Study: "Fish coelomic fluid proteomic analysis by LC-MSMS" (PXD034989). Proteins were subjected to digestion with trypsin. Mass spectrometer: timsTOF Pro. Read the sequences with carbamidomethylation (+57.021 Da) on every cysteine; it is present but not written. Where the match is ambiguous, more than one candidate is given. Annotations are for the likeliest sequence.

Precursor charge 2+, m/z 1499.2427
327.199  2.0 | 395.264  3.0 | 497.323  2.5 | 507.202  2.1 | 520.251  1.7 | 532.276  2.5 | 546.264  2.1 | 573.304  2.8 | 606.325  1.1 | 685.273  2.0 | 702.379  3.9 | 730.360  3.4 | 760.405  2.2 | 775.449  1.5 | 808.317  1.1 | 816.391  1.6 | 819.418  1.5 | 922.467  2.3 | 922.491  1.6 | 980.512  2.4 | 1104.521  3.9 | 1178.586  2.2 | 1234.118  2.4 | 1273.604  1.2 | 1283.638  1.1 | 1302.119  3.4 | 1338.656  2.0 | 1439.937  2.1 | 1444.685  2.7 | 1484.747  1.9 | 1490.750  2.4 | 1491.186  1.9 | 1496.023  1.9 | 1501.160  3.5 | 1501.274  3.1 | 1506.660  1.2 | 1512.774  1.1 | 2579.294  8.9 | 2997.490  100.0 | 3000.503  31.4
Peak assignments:
y4	520.251
b5	532.276
b7	702.379
b9	922.467
y10	1178.586
y24	2579.294
precursor	2997.490
Peptide candidates:
1. FDGVLGLGYPSLAEELGTPVFDSIMNQK: 60%
Neutral mass: 2996.471 Da